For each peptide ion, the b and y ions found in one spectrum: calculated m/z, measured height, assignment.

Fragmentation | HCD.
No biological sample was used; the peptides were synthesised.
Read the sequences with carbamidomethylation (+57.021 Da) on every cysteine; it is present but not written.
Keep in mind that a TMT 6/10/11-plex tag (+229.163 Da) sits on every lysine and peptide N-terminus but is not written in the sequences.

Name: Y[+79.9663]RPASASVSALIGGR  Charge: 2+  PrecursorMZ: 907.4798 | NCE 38
1) m/z 175.12 intensiteit 0.70 [y1+]
2) m/z 232.14 intensiteit 0.13 [y2+]
3) m/z 289.16 intensiteit 0.45 [y3+]
4) m/z 402.25 intensiteit 0.23 [y4+]
5) m/z 473.20 intensiteit 0.18 [b1+]
6) m/z 515.33 intensiteit 0.13 [y5+]
7) m/z 586.37 intensiteit 0.17 [y6+]
8) m/z 614.80 intensiteit 0.18 [b9++]
9) m/z 629.30 intensiteit 0.46 [b2+]
10) m/z 650.32 intensiteit 0.40 [b10++]
11) m/z 673.40 intensiteit 0.20 [y7+]
12) m/z 706.86 intensiteit 0.42 [b11++]
13) m/z 763.40 intensiteit 0.15 [b12++]
14) m/z 797.39 intensiteit 0.09 [b4+]
15) m/z 820.42 intensiteit 0.15 [b14++]
16) m/z 859.50 intensiteit 0.50 [y9+]
17) m/z 930.54 intensiteit 0.17 [y10+]
18) m/z 1017.57 intensiteit 0.17 [y11+]
19) m/z 1185.66 intensiteit 1.00 [y13+]
20) m/z 1299.63 intensiteit 0.09 [b10+]
21) m/z 1412.71 intensiteit 0.15 [b11+]

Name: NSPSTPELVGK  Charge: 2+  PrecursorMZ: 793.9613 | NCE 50
1) m/z 344.21 intensiteit 1.00 [b1+]
2) m/z 376.28 intensiteit 0.20 [y1+]
3) m/z 431.25 intensiteit 0.55 [b2+]
4) m/z 433.30 intensiteit 0.43 [y2+]
5) m/z 528.30 intensiteit 0.03 [b3+]
6) m/z 532.37 intensiteit 0.16 [y3+]
7) m/z 615.33 intensiteit 0.15 [b4+]
8) m/z 645.45 intensiteit 0.09 [y4+]
9) m/z 716.38 intensiteit 0.09 [b5+]
10) m/z 774.49 intensiteit 0.02 [y5+]
11) m/z 871.55 intensiteit 0.05 [y6+]
12) m/z 942.47 intensiteit 0.06 [b7+]

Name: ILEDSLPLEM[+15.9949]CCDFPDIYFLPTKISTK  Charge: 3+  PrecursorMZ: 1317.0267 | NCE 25
1) m/z 343.25 intensiteit 0.07 [b1+]
2) m/z 564.36 intensiteit 0.07 [y3+]
3) m/z 585.38 intensiteit 0.07 [b3+]
4) m/z 616.90 intensiteit 0.43 [y7++]
5) m/z 673.44 intensiteit 0.14 [y8++]
6) m/z 700.41 intensiteit 0.36 [b4+]
7) m/z 746.98 intensiteit 0.07 [y9++]
8) m/z 787.44 intensiteit 0.07 [b5+]
9) m/z 828.51 intensiteit 0.21 [y10++]
10) m/z 885.05 intensiteit 0.50 [y11++]
11) m/z 900.52 intensiteit 1.00 [b6+]
12) m/z 991.09 intensiteit 0.43 [y13++]
13) m/z 1064.63 intensiteit 0.79 [y14++]
14) m/z 1110.66 intensiteit 0.07 [b8+]
15) m/z 1232.80 intensiteit 0.64 [y7+]
16) m/z 1239.70 intensiteit 0.21 [b9+]
17) m/z 1345.88 intensiteit 0.14 [y8+]
18) m/z 1355.69 intensiteit 0.14 [y18++]
19) m/z 1492.95 intensiteit 0.07 [y9+]
20) m/z 1525.28 intensiteit 0.64 [y21++]
21) m/z 1625.34 intensiteit 0.29 [y23++]
22) m/z 1656.01 intensiteit 0.07 [y10+]
23) m/z 1821.83 intensiteit 0.14 [b13+]
24) m/z 1968.90 intensiteit 0.14 [b14+]

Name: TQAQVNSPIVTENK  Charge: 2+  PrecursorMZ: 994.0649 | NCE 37
1) m/z 331.22 intensiteit 0.39 [b1+]
2) m/z 376.28 intensiteit 0.36 [y1+]
3) m/z 459.28 intensiteit 0.59 [b2+]
4) m/z 490.32 intensiteit 0.51 [y2+]
5) m/z 530.31 intensiteit 0.51 [b3+]
6) m/z 619.36 intensiteit 0.27 [y3+]
7) m/z 658.37 intensiteit 1.00 [b4+]
8) m/z 720.41 intensiteit 0.57 [y4+]
9) m/z 757.44 intensiteit 0.42 [b5+]
10) m/z 819.48 intensiteit 0.33 [y5+]
11) m/z 871.48 intensiteit 0.46 [b6+]
12) m/z 932.56 intensiteit 0.05 [y6+]
13) m/z 958.52 intensiteit 0.36 [b7+]
14) m/z 1029.61 intensiteit 0.42 [y7+]
15) m/z 1055.57 intensiteit 0.03 [b8+]
16) m/z 1116.65 intensiteit 0.16 [y8+]
17) m/z 1168.65 intensiteit 0.14 [b9+]
18) m/z 1230.69 intensiteit 0.18 [y9+]
19) m/z 1267.72 intensiteit 0.08 [b10+]
20) m/z 1329.76 intensiteit 0.08 [y10+]
21) m/z 1368.77 intensiteit 0.03 [b11+]
22) m/z 1457.82 intensiteit 0.03 [y11+]
23) m/z 1497.81 intensiteit 0.02 [b12+]
24) m/z 1528.85 intensiteit 0.03 [y12+]
25) m/z 1611.85 intensiteit 0.01 [b13+]
26) m/z 1656.91 intensiteit 0.01 [y13+]

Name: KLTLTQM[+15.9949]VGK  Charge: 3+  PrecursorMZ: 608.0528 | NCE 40
1) m/z 266.69 intensiteit 0.01 [y3++]
2) m/z 294.22 intensiteit 0.17 [b1++]
3) m/z 340.20 intensiteit 0.01 [y4++]
4) m/z 350.76 intensiteit 0.23 [b2++]
5) m/z 376.28 intensiteit 0.18 [y1+]
6) m/z 401.28 intensiteit 0.87 [b3++]
7) m/z 433.30 intensiteit 1.00 [y2+]
8) m/z 457.83 intensiteit 0.49 [b4++]
9) m/z 508.35 intensiteit 0.48 [b5++]
10) m/z 532.37 intensiteit 0.53 [y3+]
11) m/z 572.38 intensiteit 0.72 [b6++]
12) m/z 645.90 intensiteit 0.07 [b7++]
13) m/z 679.40 intensiteit 0.06 [y4+]
14) m/z 700.51 intensiteit 0.06 [b2+]
15) m/z 807.46 intensiteit 0.02 [y5+]
16) m/z 908.51 intensiteit 0.01 [y6+]
17) m/z 914.64 intensiteit 0.07 [b4+]
18) m/z 1015.69 intensiteit 0.06 [b5+]
19) m/z 1143.75 intensiteit 0.03 [b6+]
20) m/z 1446.88 intensiteit 0.01 [b9+]

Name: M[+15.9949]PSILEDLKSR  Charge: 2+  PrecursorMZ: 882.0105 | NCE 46
1) m/z 175.12 intensiteit 0.34 [y1+]
2) m/z 262.15 intensiteit 0.13 [y2+]
3) m/z 377.21 intensiteit 0.16 [b1+]
4) m/z 424.26 intensiteit 0.03 [y5++]
5) m/z 545.33 intensiteit 0.02 [y7++]
6) m/z 601.87 intensiteit 0.03 [y8++]
7) m/z 619.41 intensiteit 0.10 [y3+]
8) m/z 693.91 intensiteit 0.05 [y10++]
9) m/z 732.49 intensiteit 1.00 [y4+]
10) m/z 847.52 intensiteit 0.22 [y5+]
11) m/z 976.56 intensiteit 0.09 [y6+]
12) m/z 1089.65 intensiteit 0.09 [y7+]
13) m/z 1202.73 intensiteit 0.08 [y8+]
14) m/z 1289.76 intensiteit 0.06 [y9+]
15) m/z 1386.82 intensiteit 0.33 [y10+]

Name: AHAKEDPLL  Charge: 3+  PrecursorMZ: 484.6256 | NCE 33
1) m/z 132.10 intensiteit 0.06 [y1+]
2) m/z 219.64 intensiteit 0.10 [b2++]
3) m/z 245.19 intensiteit 0.04 [y2+]
4) m/z 255.16 intensiteit 0.04 [b3++]
5) m/z 301.21 intensiteit 0.04 [b1+]
6) m/z 342.24 intensiteit 0.10 [y3+]
7) m/z 433.78 intensiteit 0.10 [b4++]
8) m/z 438.27 intensiteit 0.06 [b2+]
9) m/z 498.31 intensiteit 0.10 [b5++]
10) m/z 555.82 intensiteit 1.00 [b6++]
11) m/z 604.35 intensiteit 0.12 [b7++]
12) m/z 660.89 intensiteit 0.08 [b8++]

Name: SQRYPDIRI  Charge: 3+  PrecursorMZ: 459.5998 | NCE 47
1) m/z 132.10 intensiteit 0.01 [y1+]
2) m/z 288.20 intensiteit 1.00 [y2+]
3) m/z 301.18 intensiteit 0.17 [b3++]
4) m/z 317.20 intensiteit 0.17 [b1+]
5) m/z 382.72 intensiteit 0.04 [b4++]
6) m/z 401.29 intensiteit 0.31 [y3+]
7) m/z 431.24 intensiteit 0.01 [b5++]
8) m/z 445.26 intensiteit 0.15 [b2+]
9) m/z 488.76 intensiteit 0.20 [b6++]
10) m/z 516.31 intensiteit 0.03 [y4+]
11) m/z 613.37 intensiteit 0.04 [y5+]

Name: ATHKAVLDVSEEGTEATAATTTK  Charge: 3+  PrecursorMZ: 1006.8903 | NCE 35
1) m/z 301.21 intensiteit 0.08 [b1+]
2) m/z 376.28 intensiteit 0.26 [y1+]
3) m/z 448.79 intensiteit 0.11 [b4++]
4) m/z 477.32 intensiteit 0.21 [y2+]
5) m/z 484.31 intensiteit 0.19 [b5++]
6) m/z 533.84 intensiteit 0.36 [b6++]
7) m/z 539.31 intensiteit 0.08 [b3+]
8) m/z 578.37 intensiteit 0.24 [y3+]
9) m/z 590.38 intensiteit 0.19 [b7++]
10) m/z 647.90 intensiteit 1.00 [b8++]
11) m/z 679.42 intensiteit 0.33 [y4+]
12) m/z 697.43 intensiteit 0.22 [b9++]
13) m/z 740.95 intensiteit 0.19 [b10++]
14) m/z 750.46 intensiteit 0.40 [y5+]
15) m/z 805.47 intensiteit 0.26 [b11++]
16) m/z 821.49 intensiteit 0.29 [y6+]
17) m/z 869.99 intensiteit 0.36 [b12++]
18) m/z 898.50 intensiteit 0.16 [b13++]
19) m/z 922.54 intensiteit 0.32 [y7+]
20) m/z 949.03 intensiteit 0.07 [b14++]
21) m/z 967.61 intensiteit 0.07 [b5+]
22) m/z 993.58 intensiteit 0.26 [y8+]
23) m/z 1013.55 intensiteit 0.32 [b15++]
24) m/z 1049.07 intensiteit 0.16 [b16++]
25) m/z 1099.59 intensiteit 0.07 [b17++]
26) m/z 1122.62 intensiteit 0.14 [y9+]
27) m/z 1135.11 intensiteit 0.09 [b18++]
28) m/z 1179.76 intensiteit 0.06 [b7+]
29) m/z 1223.67 intensiteit 0.09 [y10+]
30) m/z 1280.69 intensiteit 0.17 [y11+]
31) m/z 1294.79 intensiteit 0.13 [b8+]
32) m/z 1409.73 intensiteit 0.07 [y12+]

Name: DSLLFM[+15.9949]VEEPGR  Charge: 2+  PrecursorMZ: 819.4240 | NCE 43
1) m/z 175.12 intensiteit 0.36 [y1+]
2) m/z 232.14 intensiteit 0.03 [y2+]
3) m/z 329.19 intensiteit 1.00 [y3+]
4) m/z 345.20 intensiteit 0.37 [b1+]
5) m/z 432.23 intensiteit 0.46 [b2+]
6) m/z 458.24 intensiteit 0.18 [y4+]
7) m/z 545.31 intensiteit 0.56 [b3+]
8) m/z 587.28 intensiteit 0.04 [y5+]
9) m/z 658.40 intensiteit 0.48 [b4+]
10) m/z 686.35 intensiteit 0.06 [y6+]
11) m/z 805.47 intensiteit 0.21 [b5+]
12) m/z 952.50 intensiteit 0.01 [b6+]